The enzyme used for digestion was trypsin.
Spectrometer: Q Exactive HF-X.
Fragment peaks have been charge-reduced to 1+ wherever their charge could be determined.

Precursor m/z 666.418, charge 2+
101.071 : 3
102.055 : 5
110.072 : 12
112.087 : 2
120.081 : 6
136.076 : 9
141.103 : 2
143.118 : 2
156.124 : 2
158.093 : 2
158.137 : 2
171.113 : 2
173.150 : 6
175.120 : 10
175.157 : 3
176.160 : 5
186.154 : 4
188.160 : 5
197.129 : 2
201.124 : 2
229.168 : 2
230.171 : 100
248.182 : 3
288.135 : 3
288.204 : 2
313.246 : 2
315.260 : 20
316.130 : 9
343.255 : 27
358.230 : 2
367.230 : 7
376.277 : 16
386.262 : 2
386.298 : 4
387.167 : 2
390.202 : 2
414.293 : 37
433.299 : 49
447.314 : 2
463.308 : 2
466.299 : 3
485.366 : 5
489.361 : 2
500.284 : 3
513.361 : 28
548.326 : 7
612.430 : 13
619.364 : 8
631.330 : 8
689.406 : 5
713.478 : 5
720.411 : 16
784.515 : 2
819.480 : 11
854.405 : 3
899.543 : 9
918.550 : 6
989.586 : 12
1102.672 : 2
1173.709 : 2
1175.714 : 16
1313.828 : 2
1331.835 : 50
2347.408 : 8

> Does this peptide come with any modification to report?
Yes. To be listed: a TMT 6/10/11-plex tag on the N-terminus and a TMT 6/10/11-plex tag on K9.

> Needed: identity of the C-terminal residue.
It is lysine (K).

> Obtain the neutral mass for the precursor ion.
1330.821 Da, i.e. (m/z − 1.00728) × 2.

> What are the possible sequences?
(tmt)-IAVVTADGK(tmt) (confidence 99%)

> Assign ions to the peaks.
y_1 = 376.277 | y_2 = 433.299 | y_3 = 548.326 | y_4 = 619.364 | y_5 = 720.411 | y_6 = 819.480 | y_7 = 918.550 | y_8 = 989.586 | b_1 = 343.255 | b_2 = 414.293 | b_3 = 513.361 | b_4 = 612.430 | b_5 = 713.478 | b_6 = 784.515 | b_7 = 899.543 | a_1 = 315.260 | a_2 = 386.298 | a_3 = 485.366 | parent = 1331.835 | AV-CO internal = 143.118 | AV internal = 171.113 | VT internal = 201.124 | cleaved tag = 230.171

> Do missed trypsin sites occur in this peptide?
None were missed.

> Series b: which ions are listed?
b1, b2, b3, b4, b5, b6 and b7.

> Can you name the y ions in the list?
y1, y2, y3, y4, y5, y6, y7 and y8.

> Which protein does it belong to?
Ribosome-recycling factor, mitochondrial (MRRF, Q96E11), residues 119 to 127.